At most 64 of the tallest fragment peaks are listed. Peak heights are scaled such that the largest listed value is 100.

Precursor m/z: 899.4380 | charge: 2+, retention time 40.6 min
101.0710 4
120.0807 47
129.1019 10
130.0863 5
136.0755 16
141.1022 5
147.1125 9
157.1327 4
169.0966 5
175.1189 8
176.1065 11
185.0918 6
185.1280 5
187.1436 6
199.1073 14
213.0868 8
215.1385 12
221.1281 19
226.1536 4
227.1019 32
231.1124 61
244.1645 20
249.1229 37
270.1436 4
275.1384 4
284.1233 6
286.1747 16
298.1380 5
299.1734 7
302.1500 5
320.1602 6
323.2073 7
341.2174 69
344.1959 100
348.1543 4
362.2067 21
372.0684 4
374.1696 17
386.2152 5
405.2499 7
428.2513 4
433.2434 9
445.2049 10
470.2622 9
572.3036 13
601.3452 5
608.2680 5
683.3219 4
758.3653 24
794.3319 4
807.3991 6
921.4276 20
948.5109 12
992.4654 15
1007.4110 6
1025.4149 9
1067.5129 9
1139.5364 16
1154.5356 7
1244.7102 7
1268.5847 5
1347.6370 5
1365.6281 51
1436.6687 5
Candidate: FTLAPEFAYGESGSPPK [0.99]
Modified residues: none
Elemental formula: C84H120N18O26
Error: -0.4 ppm
Intensity explained: 83%
Cleavages seen: 13 of 16
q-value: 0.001
Observed mass: 1796.861 Da
Stretches of unproven order: F1-T2, G10-E11, S12-G13
Peak assignments: 120.0807: F immonium, 129.1019: y1-H2O, 130.0863: y1-NH3, 136.0755: Y immonium, 141.1022: internal AP-CO, 147.1125: y1, 157.1327: internal LA-CO, 169.0966: internal AP, 185.0918: internal SP, 185.1280: internal LA, 187.1436: internal TL-CO, 199.1073: internal PE-CO, 215.1385: internal TL, 221.1281: a2, 226.1536: y2-H2O, 227.1019: internal PE, 231.1124: b2-H2O, 244.1645: y2, 249.1229: b2, 286.1747: internal TLA, 298.1380: internal APE, 323.2073: y3-H2O, 341.2174: y3, 344.1959: b3-H2O, 348.1543: internal EFA, 362.2067: b3, 374.1696: internal PEF, 405.2499: a4, 428.2513: y4, 433.2434: b4, 445.2049: internal APEF, 572.3036: y6, 608.2680: internal PEFAY, 683.3219: y13^2, 758.3653: y8, 921.4276: y9, 992.4654: y10, 1139.5364: y11, 1268.5847: y12, 1365.6281: y13, 1436.6687: y14

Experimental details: Species sampled: Prorocentrum donghaiense. Conditions of this sample: material: cells (field phytoplankton); setting: coastal sea, dinoflagellate bloom area; extract: tryptic peptides, high-pH reversed-phase fraction. Peptides were produced with trypsin as the protease. How were the spectra acquired? On Q Exactive HF, using HCD.